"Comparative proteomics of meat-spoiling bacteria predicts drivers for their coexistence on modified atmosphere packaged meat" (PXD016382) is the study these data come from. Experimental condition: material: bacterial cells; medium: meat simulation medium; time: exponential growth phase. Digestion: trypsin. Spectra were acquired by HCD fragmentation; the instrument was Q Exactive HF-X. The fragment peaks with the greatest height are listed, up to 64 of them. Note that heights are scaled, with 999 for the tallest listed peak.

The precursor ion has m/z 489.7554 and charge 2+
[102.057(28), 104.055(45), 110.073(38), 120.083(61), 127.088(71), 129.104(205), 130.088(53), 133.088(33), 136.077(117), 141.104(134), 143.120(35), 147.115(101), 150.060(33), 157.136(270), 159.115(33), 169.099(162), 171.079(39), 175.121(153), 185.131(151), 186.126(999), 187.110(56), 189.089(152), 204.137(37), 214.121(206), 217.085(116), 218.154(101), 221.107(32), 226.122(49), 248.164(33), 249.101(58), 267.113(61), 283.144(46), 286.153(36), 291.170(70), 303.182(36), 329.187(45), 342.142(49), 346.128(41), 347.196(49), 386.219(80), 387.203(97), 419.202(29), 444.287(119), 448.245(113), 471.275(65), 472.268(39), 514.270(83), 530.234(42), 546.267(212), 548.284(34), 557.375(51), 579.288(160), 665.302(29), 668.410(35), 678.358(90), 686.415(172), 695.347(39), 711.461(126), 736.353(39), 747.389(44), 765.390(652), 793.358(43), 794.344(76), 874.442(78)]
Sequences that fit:
#1 NVSVMTEAK	99%
Mods: none
Elemental formula: C40H71N11O15S
Precursor mass error: +11.3 ppm
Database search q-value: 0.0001
Residues the ladder does not order: N1-V2
Interpreted peaks:
147.12,y1
218.15,y2
347.20,y3
448.25,y4
579.29,y5
678.36,y6
765.39,y7
214.12,b2
129.10,y1-H2O
130.09,y1-NH3
329.19,y3-H2O
283.14,b3-H2O
186.13,a2
159.12,int VS-CO
169.10,int VS-H2O
187.11,int VS
419.20,int SVMT
102.06,E immonium
104.06,M immonium